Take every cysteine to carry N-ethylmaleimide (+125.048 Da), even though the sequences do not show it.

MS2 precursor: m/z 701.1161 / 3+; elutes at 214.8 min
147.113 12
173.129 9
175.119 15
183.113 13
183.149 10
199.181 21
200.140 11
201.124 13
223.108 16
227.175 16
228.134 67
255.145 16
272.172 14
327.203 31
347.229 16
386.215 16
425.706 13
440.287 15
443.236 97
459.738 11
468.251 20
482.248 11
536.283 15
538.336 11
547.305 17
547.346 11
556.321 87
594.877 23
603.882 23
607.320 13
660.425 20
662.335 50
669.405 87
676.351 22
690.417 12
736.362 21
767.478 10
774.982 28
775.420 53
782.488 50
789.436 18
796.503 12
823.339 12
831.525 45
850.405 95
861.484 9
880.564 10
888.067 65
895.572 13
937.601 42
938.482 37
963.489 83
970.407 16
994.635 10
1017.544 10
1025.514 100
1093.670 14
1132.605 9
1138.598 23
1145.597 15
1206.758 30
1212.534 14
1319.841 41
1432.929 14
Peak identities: {"int. LS-28": 173.129, "y1": 175.119, "int. LS-18": 183.113, "int. LL-28": 199.181, "a2": 200.140, "int. LS": 201.124, "int. LL": 227.175, "b2": 228.134, "y2-17": 255.145, "y2": 272.172, "b3": 327.203, "y3": 386.215, "b4": 440.287, "y4": 443.236, "b10-18^2": 538.336, "y5": 556.321, "b11-18^2": 594.877, "b11^2": 603.882, "b12^2": 660.425, "y6": 669.405, "y14^2": 774.982, "y7": 782.488, "b7": 796.503, "y15^2": 831.525, "y16^2": 888.067, "y8": 895.572, "y17^2": 937.601, "b10": 1093.670, "b11": 1206.758, "b12": 1319.841, "b13": 1432.929}
Possible peptides: {"LNVLLSRPISLLILIGNPR": 0.90}
Chemical formula: C97H173N27O24
Theoretical neutral mass: 2100.3147 Da
Precursor error: +5.6 ppm
Explained intensity: 55%
Bonds covered: 14 of 18
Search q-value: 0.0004

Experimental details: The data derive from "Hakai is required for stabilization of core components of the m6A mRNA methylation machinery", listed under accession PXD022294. The sample originates from Drosophila melanogaster. Conditions of this sample: strain: S2R+; material: cells; genotype: control knockdown (lacZ dsRNA). The protease used was trypsin. For these measurements the instrument was Q Exactive Plus and fragmentation was done by HCD.